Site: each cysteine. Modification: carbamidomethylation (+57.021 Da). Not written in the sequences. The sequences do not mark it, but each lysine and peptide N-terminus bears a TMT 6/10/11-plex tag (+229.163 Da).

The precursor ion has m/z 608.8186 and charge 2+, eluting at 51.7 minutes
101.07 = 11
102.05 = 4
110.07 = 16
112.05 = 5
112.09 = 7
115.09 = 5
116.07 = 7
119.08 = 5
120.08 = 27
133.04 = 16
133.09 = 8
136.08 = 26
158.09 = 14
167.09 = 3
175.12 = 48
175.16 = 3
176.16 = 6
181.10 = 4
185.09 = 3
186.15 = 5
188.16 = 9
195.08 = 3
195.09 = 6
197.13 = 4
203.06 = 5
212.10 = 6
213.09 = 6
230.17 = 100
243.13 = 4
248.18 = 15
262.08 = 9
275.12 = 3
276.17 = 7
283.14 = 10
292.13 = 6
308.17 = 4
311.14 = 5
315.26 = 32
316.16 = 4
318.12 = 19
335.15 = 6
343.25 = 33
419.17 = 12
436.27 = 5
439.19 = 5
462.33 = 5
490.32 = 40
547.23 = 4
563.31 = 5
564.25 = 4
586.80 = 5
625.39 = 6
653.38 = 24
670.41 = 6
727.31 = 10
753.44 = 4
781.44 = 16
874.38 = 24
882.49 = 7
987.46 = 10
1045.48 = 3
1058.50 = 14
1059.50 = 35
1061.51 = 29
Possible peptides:
  IFYQTCR - near certain
PTMs: only the fixed ones | Calculated mass: 1215.6273 Da | Mass error: -3.8 ppm | Share of listed intensity explained: 67% | Organism: Mus musculus | Order not shown by the fragments: none
Fragment ions:
175.12: y1
335.15: y2
564.25: y4
727.31: y5
874.38: y6
343.25: b1
490.32: b2
653.38: b3
781.44: b4
882.49: b5
158.09: y1-NH3
318.12: y2-NH3
419.17: y3-NH3
547.23: y4-NH3
315.26: a1
462.33: a2
625.39: a3
262.08: internal TC
283.14: internal FY-CO
292.13: internal YQ
311.14: internal FY
439.19: internal FYQ
101.07: Imm-Q
112.09: Imm-R-NH3
120.08: Imm-F
133.04: Imm-C(cam)
136.08: Imm-Y
230.17: cleaved tag

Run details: Sample species: Mus musculus. Experimental condition: material: CD4+ T cell blasts; extract: streptavidin affinity purification; mixed: p110δ-AviTag vs control pull-down, unstimulated vs TCR-stimulated. The digest was prepared with trypsin. Spectra from Q Exactive Plus, fragmentation method HCD.